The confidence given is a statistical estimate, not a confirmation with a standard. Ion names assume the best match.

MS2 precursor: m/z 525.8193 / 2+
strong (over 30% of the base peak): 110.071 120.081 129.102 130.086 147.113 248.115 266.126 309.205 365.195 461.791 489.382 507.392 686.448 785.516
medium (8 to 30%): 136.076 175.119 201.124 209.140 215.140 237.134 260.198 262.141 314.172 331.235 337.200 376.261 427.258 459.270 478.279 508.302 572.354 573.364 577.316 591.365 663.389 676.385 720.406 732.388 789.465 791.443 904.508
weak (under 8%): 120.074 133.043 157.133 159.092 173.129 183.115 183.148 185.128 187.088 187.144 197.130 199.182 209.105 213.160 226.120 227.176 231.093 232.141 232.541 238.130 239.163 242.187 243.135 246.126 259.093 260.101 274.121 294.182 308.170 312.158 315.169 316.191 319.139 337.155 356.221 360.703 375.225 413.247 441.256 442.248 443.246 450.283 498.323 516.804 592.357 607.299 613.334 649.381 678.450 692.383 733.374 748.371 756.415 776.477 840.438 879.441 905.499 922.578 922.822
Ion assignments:
147.11: y1 +K
260.20: y2 +L
331.24: y3 +A
573.36: y5 +IE
686.45: y6 +L
785.52: y7 +V
922.58: y8 +H
461.79: y8++
266.13: b3 +GAH
365.20: b4 +V
478.28: b5 +L
591.37: b6 +I
720.41: b7 +E
360.70: b7++
791.44: b8 +A
129.10: y1-H2O
130.09: y1-NH3
242.19: y2-H2O
248.12: b3-H2O
238.13: a3
337.20: a4
450.28: a5
157.13: internal-AL-CO
185.13: internal-AL
199.18: internal-LI-CO
209.11: internal-AH
209.14: internal-HV-CO
213.16: internal-VL
215.14: internal-IE-CO
227.18: internal-LI
237.13: internal-HV
243.14: internal-IE
314.17: internal-IEA
356.22: internal-LIE
427.26: internal-LIEA
110.07: immonium H
Peptide call: GAHVLIEALK [99%]
Mass error: +0.7 ppm; Bond coverage: 8 of 9; Protein: Dolichyl-diphosphooligosaccharide--protein glycosyltransferase subunit 2 (OstDelta, Q7K110); Protein's organism: Drosophila melanogaster; Order not fixed by the main ion series: G1-A2

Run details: Sample source (organism): Drosophila melanogaster. Experimental condition: strain: Schneider 2 (S2) cells; material: cultured cells; medium: Sf-900II serum-free medium. Enzymatic digestion was performed using trypsin.